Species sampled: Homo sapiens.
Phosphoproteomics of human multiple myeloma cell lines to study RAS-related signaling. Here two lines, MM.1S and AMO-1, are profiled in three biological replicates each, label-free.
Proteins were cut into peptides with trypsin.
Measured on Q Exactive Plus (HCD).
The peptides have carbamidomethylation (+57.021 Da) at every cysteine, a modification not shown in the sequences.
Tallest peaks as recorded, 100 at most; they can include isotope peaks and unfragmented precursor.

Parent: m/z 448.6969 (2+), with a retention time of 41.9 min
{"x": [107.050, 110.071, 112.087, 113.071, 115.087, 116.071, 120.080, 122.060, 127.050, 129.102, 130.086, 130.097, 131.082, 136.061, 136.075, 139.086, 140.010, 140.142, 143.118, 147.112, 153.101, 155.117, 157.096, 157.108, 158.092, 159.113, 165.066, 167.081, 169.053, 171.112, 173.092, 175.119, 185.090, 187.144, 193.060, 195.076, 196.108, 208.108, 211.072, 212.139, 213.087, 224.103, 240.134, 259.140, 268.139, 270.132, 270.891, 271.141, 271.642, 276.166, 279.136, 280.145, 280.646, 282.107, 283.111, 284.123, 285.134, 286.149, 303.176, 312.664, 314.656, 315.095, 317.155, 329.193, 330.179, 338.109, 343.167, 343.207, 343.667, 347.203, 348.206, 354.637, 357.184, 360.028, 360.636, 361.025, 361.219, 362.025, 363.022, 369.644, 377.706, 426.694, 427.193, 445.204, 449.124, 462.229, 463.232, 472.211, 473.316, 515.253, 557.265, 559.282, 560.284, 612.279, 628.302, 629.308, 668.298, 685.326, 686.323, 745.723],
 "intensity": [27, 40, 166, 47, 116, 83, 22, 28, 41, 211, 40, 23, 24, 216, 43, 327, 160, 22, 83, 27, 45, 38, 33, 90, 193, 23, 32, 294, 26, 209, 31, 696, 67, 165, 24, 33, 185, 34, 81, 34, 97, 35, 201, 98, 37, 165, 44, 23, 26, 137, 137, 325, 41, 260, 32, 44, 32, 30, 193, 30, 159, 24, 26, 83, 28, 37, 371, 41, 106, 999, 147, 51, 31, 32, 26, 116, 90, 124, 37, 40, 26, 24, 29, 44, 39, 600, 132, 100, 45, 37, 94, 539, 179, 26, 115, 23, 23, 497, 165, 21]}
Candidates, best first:
1. LGS[Phospho]PDATR (near certain)
Matched intensity: 60%
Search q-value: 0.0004
Protein match: Regulator of G-protein signaling 14 (RGS14, O43566)
Protein positions: 201-208
Species: Homo sapiens
Residues whose order the peaks leave open: L1-G2
Peak labels:
* 347.203 = y3
* 175.119 = y1
* 462.229 = y4
* 559.282 = y5
* 685.326 = y7-H3PO4
* 343.167 = y7-H3PO4²⁺
* 280.145 = y5²⁺
* 171.112 = b2
* 240.134 = b3-H3PO4
* 158.092 = y1-NH3
* 560.284 = y5 isotope
* 112.087 = imm. R-NH3
* 686.323 = y7-H3PO4 isotope
* 314.656 = y6-H3PO4²⁺
* 348.206 = y3 isotope
* 276.166 = y2
* 463.232 = y4 isotope
* 628.302 = y6-H3PO4
* 343.667 = y7-H3PO4²⁺ isotope
* 259.140 = y2-NH3
* 213.087 = int(PD)
* 157.108 = y1-H2O
* 329.193 = y3-H2O
* 143.118 = a2
* 185.090 = int(PD-CO)
* 354.637 = y6-H2O²⁺
* 153.101 = b2-H2O
* 445.204 = y4-NH3
* 284.123 = int(PDA)
* 280.646 = y5²⁺ isotope
* 338.109 = b3
* 173.092 = int(AT)
* 330.179 = y3-NH3
* 629.308 = y6-H3PO4 isotope
* 271.141 = y5-H2O²⁺